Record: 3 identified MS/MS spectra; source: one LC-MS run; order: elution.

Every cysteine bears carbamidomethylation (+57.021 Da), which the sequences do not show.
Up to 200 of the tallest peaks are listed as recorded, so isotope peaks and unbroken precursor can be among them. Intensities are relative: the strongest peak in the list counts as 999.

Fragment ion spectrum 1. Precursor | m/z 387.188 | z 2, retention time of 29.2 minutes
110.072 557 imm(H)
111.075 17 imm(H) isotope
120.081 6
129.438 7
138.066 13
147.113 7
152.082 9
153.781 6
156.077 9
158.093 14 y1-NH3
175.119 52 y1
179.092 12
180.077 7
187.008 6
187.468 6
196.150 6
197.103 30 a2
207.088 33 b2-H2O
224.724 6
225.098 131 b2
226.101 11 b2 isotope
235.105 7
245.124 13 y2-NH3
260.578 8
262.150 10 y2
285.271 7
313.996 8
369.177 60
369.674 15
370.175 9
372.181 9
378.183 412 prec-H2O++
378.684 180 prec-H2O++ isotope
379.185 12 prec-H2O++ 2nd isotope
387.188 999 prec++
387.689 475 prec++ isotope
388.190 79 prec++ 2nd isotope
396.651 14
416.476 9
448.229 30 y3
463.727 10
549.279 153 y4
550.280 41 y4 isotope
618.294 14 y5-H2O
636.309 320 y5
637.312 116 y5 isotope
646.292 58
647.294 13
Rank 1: HSTWSR [0.99]
Modifications: none
Organism: Homo sapiens
Measured neutral mass: 772.361 Da

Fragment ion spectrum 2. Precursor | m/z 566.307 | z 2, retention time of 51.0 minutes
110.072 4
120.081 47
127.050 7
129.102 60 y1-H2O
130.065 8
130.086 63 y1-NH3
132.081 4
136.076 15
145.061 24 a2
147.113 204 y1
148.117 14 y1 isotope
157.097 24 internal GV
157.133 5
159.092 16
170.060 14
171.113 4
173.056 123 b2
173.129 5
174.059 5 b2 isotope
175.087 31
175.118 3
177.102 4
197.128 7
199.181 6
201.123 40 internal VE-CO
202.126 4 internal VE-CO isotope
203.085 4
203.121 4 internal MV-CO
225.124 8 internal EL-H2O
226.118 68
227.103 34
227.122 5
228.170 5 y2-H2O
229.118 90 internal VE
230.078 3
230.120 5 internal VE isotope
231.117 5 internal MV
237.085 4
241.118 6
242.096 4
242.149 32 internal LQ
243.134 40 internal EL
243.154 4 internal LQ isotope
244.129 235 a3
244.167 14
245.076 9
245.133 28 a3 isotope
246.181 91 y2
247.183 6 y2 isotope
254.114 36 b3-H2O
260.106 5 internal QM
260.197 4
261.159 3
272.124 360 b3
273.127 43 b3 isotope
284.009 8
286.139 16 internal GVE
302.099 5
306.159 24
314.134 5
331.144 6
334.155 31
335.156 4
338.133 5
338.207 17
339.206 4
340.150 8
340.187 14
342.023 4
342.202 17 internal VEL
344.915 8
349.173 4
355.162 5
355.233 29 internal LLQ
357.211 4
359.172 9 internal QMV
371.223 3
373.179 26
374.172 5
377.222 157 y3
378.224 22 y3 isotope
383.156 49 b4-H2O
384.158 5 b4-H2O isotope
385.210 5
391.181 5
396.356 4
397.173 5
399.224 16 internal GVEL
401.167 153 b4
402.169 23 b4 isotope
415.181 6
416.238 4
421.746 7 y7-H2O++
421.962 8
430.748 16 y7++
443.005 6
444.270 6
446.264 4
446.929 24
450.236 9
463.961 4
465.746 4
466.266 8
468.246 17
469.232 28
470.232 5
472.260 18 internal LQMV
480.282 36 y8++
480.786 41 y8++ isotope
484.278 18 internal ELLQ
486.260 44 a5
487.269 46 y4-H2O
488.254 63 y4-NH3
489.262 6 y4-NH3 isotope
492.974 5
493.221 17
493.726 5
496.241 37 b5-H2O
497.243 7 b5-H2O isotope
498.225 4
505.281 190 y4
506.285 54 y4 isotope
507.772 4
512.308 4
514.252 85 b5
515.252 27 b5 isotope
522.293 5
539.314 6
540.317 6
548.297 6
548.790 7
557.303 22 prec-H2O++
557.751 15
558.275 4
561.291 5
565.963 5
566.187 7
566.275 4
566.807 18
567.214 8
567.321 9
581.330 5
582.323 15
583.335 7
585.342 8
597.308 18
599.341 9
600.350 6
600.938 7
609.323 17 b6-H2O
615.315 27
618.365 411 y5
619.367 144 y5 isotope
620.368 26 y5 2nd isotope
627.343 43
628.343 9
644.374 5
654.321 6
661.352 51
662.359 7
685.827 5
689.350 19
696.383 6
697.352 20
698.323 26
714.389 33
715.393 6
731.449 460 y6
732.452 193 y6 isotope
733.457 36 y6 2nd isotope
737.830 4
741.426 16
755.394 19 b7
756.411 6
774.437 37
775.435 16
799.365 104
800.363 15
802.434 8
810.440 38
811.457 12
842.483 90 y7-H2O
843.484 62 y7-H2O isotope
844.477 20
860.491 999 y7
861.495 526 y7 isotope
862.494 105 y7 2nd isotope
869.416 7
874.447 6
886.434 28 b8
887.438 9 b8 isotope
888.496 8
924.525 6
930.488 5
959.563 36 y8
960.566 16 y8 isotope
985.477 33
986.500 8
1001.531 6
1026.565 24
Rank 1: DGVELLQMVK [0.99]
Modifications: none
Organism: Homo sapiens
Measured neutral mass: 1130.599 Da

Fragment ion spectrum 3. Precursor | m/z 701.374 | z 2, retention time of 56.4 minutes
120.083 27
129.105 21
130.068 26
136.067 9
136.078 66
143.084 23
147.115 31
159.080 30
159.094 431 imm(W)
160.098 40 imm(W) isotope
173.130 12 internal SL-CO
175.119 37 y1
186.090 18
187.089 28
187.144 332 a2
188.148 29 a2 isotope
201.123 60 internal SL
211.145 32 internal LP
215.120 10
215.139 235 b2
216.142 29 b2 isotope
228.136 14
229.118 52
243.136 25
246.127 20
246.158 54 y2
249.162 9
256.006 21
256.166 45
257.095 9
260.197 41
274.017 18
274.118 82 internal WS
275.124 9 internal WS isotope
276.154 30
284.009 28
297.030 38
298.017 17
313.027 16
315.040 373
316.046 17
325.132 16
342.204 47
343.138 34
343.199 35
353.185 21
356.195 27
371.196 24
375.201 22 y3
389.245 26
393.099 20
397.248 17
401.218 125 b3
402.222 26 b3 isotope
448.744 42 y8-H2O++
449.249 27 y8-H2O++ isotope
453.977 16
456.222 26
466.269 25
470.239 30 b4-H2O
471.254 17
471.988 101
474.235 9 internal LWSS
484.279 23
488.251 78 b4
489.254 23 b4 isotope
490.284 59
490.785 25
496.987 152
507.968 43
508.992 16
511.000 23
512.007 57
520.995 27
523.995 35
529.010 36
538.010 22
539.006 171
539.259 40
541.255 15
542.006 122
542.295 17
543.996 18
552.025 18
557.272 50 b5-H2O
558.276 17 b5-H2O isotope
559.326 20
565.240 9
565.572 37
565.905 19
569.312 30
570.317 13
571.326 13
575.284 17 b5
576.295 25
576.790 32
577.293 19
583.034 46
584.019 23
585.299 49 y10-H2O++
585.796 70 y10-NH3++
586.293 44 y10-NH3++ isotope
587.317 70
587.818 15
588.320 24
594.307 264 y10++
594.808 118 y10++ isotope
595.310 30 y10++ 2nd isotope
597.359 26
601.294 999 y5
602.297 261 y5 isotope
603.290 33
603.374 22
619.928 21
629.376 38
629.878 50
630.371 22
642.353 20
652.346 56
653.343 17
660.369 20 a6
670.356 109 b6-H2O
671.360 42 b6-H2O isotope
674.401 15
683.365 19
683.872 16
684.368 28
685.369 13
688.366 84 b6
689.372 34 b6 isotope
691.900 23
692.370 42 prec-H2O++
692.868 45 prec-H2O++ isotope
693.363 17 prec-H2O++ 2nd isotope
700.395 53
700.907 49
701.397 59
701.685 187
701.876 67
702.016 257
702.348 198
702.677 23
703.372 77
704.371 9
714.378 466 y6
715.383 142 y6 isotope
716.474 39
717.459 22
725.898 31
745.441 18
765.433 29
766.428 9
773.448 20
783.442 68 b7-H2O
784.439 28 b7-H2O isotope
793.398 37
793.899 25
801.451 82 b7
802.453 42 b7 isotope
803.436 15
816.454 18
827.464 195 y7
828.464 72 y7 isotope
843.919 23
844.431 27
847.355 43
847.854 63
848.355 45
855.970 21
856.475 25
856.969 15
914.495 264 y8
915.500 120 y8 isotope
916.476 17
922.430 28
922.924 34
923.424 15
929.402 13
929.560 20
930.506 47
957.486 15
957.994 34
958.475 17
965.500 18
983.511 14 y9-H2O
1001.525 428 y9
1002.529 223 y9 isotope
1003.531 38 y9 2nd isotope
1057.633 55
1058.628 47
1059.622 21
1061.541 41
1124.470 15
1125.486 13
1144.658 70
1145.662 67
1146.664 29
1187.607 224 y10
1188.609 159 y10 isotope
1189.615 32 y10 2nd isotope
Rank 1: TLWSSLLPEEAR [0.99]
Modifications: none
Organism: Homo sapiens
Measured neutral mass: 1400.733 Da

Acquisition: In terms of species, the sample is from Homo sapiens. Ion dissociation was performed by HCD.